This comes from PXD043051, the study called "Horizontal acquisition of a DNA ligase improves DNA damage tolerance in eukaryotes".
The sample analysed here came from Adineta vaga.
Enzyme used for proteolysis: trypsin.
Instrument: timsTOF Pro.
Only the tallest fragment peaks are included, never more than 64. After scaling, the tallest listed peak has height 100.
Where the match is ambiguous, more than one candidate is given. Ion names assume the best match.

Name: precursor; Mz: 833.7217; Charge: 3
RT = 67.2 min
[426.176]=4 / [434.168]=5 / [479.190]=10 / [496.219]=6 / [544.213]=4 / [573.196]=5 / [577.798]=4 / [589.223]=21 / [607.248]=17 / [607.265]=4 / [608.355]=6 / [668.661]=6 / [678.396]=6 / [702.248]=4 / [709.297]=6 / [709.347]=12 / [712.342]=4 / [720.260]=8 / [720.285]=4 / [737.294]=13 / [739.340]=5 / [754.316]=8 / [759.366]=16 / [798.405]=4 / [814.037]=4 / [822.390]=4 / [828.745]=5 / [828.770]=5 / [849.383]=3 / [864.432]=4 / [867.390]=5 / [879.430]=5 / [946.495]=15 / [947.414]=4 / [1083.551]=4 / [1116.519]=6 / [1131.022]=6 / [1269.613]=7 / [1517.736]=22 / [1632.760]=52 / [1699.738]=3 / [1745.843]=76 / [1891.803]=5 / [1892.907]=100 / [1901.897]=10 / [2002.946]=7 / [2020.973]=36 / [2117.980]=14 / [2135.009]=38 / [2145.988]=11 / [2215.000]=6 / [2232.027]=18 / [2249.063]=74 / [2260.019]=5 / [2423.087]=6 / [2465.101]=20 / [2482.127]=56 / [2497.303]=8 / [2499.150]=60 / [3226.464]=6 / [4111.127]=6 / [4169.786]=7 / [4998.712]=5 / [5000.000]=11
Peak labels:
- 678.396: y6
- 946.495: y8
- 1083.551: y9
- 577.798: y10(2+)
- 1269.613: y11
- 1517.736: y13
- 759.366: y13(2+)
- 1632.760: y14
- 1745.843: y15
- 1892.907: y16
- 2020.973: y17
- 2135.009: y18
- 712.342: y18(3+)
- 2249.063: y19
- 479.190: b4
- 607.248: b5
- 754.316: b6
- 867.390: b7
- 864.432: y15-18(2+)
- 2002.946: y17-18
- 2117.980: y18-17
- 2232.027: y19-17
- 1116.519: y19-17(2+)
- 737.294: b6-17
- 849.383: b7-18
- 2499.150: prec
Leading candidate: SYNNQFLDTFDAHHMAVYAVR 0.99
Molecular formula: C112H159N31O33S; Calculated mass: 2498.1437 Da; Mass error: -0.2 ppm; Matched intensity: 67%; Bond coverage: 12 of 20; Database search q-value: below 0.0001; Neutral mass: 2498.143 Da; Residues the ladder does not order: S1-Y2, T9-F10, H14-M15, A16-R21